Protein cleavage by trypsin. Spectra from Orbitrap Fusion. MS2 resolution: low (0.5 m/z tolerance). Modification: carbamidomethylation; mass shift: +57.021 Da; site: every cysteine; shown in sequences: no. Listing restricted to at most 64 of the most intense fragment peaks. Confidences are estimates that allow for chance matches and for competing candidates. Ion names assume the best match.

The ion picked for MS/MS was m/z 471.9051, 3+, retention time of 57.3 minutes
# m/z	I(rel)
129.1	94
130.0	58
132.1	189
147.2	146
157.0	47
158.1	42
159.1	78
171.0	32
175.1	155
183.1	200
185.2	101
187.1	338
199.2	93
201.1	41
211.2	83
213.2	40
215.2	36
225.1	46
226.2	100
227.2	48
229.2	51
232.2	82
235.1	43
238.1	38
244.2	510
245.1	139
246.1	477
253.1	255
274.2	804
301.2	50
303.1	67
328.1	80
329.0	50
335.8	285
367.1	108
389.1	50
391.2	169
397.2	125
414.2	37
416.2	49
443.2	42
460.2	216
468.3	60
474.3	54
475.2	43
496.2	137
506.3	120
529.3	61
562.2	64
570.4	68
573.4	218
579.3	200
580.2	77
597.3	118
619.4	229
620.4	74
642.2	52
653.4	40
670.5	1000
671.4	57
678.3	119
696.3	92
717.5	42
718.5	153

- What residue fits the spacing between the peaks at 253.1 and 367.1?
  The gap comes to 114.0. The residue that fits is asparagine (N), residue mass 114.0.

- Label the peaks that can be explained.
  147.2 y1 | 244.2 y2 | 391.2 y3 | 506.3 y4 | 619.4 y5 | 718.5 y6 | 253.1 b2 | 367.1 b3 | 496.2 b4 | 597.3 b5 | 696.3 b6 | 226.2 y2-H2O | 235.1 b2-H2O | 579.3 b5-H2O | 678.3 b6-H2O | 225.1 a2 | 620.4 y5 iso1

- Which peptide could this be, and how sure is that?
  DHNETVVLDFPK (99%)

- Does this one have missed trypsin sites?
  No site was missed.